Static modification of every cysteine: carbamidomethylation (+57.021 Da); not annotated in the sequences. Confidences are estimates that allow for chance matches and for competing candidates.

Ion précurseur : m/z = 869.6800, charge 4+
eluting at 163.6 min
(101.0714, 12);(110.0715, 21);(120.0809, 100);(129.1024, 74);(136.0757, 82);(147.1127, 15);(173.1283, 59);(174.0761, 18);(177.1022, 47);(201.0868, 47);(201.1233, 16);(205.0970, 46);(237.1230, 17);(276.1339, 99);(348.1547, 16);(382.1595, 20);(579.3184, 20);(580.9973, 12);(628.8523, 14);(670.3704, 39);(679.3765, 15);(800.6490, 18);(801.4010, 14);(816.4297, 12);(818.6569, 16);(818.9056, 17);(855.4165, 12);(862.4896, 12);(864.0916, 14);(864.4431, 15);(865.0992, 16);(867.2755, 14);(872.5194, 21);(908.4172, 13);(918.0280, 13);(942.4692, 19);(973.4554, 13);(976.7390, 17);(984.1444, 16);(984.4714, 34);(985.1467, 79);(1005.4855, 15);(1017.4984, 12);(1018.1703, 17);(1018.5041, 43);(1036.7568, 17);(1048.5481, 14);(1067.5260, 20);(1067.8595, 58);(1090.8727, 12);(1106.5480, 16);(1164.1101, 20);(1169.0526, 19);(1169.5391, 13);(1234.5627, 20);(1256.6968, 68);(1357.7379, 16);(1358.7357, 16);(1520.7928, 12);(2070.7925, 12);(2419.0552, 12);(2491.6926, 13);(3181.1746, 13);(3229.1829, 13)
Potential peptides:
#1 GFAFVEFSHLQDATRWMEANQHSLNILGQK as its M+1 isotope (0.90)
Formula: C156H232N44O45S; Theoretical neutral mass: 3473.6939 Da; Intensity explained: 38%; Cleavages seen: 8 of 29; Precursor neutral mass: 3474.691 Da (M+1 peak); Order taken from the database: G1-F2, E6-Q11, D12-N20, Q21-H22, S23-Q29
What each peak is: 147.1127 y1 | 872.5194 y8 | 1106.5480 y19++ | 985.1467 y25+++ | 1018.1703 y26+++ | 800.6490 y27++++ | 1090.8727 y28+++ | 205.0970 b2 | 276.1339 b3 | 1169.5391 b20++ | 129.1024 y1-H2O | 177.1022 a2 | 101.0714 Imm-Q | 110.0715 Imm-H | 120.0809 Imm-F | 1018.5041 y26+++ 13C

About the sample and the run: The sample was taken from Homo sapiens. Sample details: strain: K562; material: nuclear fraction; extract: total protein; method: nanoLC-MS/MS Q Exactive Plus, data-dependent; fraction: unfractionated. The sample was digested using trypsin. Spectra were acquired by HCD fragmentation.